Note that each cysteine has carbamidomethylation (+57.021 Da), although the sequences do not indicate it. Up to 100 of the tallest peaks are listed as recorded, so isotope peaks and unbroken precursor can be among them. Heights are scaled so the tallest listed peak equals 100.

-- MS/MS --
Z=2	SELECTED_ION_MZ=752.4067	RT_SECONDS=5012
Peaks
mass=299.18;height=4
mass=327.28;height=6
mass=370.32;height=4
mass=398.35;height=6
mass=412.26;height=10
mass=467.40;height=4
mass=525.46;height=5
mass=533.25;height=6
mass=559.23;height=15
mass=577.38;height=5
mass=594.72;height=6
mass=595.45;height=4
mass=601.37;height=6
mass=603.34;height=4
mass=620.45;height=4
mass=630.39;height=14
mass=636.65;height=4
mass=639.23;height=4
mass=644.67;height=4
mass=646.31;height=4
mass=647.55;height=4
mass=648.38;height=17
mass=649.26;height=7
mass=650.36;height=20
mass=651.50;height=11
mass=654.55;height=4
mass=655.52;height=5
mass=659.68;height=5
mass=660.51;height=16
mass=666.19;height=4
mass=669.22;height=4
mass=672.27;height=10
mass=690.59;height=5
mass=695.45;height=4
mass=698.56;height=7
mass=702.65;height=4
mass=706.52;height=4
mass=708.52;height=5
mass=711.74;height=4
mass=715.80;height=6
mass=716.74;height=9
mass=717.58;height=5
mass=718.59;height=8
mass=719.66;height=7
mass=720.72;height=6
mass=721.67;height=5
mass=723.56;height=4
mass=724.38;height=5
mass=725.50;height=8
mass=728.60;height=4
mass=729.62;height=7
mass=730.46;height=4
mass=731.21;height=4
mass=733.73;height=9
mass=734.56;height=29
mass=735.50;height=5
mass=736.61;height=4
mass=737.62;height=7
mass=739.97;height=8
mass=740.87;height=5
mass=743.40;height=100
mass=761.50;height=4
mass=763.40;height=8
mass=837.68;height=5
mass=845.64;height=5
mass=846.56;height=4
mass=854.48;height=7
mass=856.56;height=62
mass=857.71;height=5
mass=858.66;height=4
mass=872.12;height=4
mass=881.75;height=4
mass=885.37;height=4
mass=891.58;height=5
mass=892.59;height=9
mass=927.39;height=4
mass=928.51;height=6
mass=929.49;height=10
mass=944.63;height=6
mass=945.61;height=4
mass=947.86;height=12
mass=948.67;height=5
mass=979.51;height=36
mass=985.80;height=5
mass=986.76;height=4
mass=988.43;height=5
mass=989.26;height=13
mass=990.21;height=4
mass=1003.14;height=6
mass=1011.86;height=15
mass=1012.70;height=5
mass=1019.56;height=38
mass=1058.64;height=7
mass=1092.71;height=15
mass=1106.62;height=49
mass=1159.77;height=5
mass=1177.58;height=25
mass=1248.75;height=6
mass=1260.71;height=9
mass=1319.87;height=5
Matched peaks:
| m/z | ion |
|---|---|
| 533.25 | y5 |
| 646.31 | y6 +L |
| 856.56 | y8 +LP |
| 1019.56 | y9 +Y |
| 1106.62 | y10 +S |
| 1177.58 | y11 +A |
| 1248.75 | y12 +A |
| 660.51 | y13(2+) +A |
| 327.28 | b4 |
| 398.35 | b5 +A |
| 648.38 | b7 +SY |
| 761.50 | b8 +L |
| 1058.64 | b11 +PLS |
| 1260.71 | b13 +DS |
| 725.50 | y7-H2O |
| 467.40 | b6-H2O |
| 630.39 | b7-H2O |
| 299.18 | a4 |
| 370.32 | a5 |
| 649.26 | b7 iso1 |
| 857.71 | y8 iso1 |
Peptide: IAAAASYLPLSDSPK
Est. probability: 0.99
Modifications: none; Share of listed intensity explained: 32%; Cleavages seen: 11 of 14; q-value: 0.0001; Protein: Diadenylate cyclase (dacA, A0A0H3K9U9); Position in protein: 186-200; Protein's organism: Staphylococcus aureus; Observed mass: 1502.799 Da; Order not shown by the fragments: I1-A2, D12-S13, P14-K15

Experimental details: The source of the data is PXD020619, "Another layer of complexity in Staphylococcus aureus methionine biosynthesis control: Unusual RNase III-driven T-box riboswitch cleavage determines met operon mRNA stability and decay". Sample from Staphylococcus aureus subsp. aureus str. Newman. Digestion of the proteins employed trypsin. Fragmented by CID. The fragment scans are low resolution (about ±0.5 m/z).